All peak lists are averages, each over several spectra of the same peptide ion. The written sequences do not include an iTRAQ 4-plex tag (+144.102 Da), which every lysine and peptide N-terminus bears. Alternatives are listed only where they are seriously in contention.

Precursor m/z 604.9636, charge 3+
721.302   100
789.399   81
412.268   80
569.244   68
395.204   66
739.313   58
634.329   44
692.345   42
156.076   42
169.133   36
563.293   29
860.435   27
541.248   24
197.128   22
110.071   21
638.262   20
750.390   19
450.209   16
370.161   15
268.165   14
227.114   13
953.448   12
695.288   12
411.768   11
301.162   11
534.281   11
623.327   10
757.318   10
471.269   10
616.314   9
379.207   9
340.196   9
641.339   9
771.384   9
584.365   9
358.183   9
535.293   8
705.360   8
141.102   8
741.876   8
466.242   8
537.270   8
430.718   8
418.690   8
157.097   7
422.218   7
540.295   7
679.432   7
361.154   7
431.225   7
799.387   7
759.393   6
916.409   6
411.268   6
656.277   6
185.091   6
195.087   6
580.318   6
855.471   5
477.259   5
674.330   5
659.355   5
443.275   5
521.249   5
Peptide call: SS[+79.9663]GLSTPVAPSAGHLAH - fair / S[+79.9663]SGLSTPVAPSAGHLAH - speculative
Taxon: Mus musculus
Fragment assignments (best match): 110.071 [immonium H]; 156.076 [y1]; 157.097 [internal PS-CO]; 169.133 [internal PV-CO]; 185.091 [internal PS]; 195.087 [internal GH]; 197.128 [internal PV]; 227.114 [y2]; 268.165 [internal PVA]; 301.162 [b2-H3PO4]; 340.196 [y3]; 358.183 [b3-H3PO4]; 379.207 [internal AGHL]; 395.204 [y8++]; 430.718 [y9++]; 431.225 [y9++ iso1]; 450.209 [internal PSAGH]; 471.269 [b4-H3PO4]; 477.259 [y4]; 534.281 [y5]; 541.248 [a4]; 563.293 [internal PSAGHL]; 569.244 [b4]; 638.262 [b5-H2O]; 656.277 [b5]; 659.355 [b6-H3PO4]; 674.330 [y7-H2O]; 692.345 [y7]; 739.313 [b6-H2O]; 757.318 [b6]; 771.384 [y8-H2O]; 789.399 [y8]; 855.471 [b8-H3PO4]; 860.435 [y9]; 953.448 [b8]

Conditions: The material is from Mus musculus. Fragmented using HCD.